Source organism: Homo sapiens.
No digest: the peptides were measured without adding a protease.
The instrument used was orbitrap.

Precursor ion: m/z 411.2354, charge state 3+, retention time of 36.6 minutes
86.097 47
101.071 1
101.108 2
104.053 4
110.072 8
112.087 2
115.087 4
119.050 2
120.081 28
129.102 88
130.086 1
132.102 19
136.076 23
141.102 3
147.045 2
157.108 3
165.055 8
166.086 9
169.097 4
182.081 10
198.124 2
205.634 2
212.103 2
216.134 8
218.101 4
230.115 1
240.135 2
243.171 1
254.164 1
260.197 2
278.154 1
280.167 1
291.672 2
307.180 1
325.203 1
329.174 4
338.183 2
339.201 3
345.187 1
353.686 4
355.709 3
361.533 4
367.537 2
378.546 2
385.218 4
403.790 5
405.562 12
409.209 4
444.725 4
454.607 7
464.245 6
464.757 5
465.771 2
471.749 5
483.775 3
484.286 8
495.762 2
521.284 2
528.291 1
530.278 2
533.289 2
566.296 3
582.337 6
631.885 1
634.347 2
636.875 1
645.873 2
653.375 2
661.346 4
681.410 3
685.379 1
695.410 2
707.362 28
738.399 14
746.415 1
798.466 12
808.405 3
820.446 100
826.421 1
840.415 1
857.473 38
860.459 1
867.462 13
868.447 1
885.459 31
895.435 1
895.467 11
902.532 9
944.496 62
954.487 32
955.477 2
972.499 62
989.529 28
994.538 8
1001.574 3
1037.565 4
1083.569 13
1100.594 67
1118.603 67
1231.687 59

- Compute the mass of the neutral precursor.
  The expression (m/z − 1.00728) × 3 evaluates to 1230.684 Da.

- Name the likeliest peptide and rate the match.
  RPRPGSSFSKL, secure

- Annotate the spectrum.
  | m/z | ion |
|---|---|
| 86.097 | immonium L/I |
| 101.108 | immonium K |
| 112.087 | immonium R-NH3 |
| 120.081 | immonium F |
| 132.102 | y1 |
| 205.634 | b3++ |
| 243.171 | y2-NH3 |
| 254.164 | b2 |
| 260.197 | y2 |
| 405.562 | prec-NH3+++ |
| 634.347 | b6-NH3 |
| 738.399 | b7 |
| 857.473 | a8 |
| 867.462 | b8-H2O |
| 868.447 | b8-NH3 |
| 885.459 | b8 |
| 954.487 | b9-H2O |
| 955.477 | b9-NH3 |
| 972.499 | b9 |
| 1083.569 | b10-NH3 |
| 1100.594 | b10 |
| 1231.687 | prec |

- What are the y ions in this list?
  y1 and y2.

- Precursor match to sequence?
  Error +0.9 ppm vs. calculated m/z 411.2350.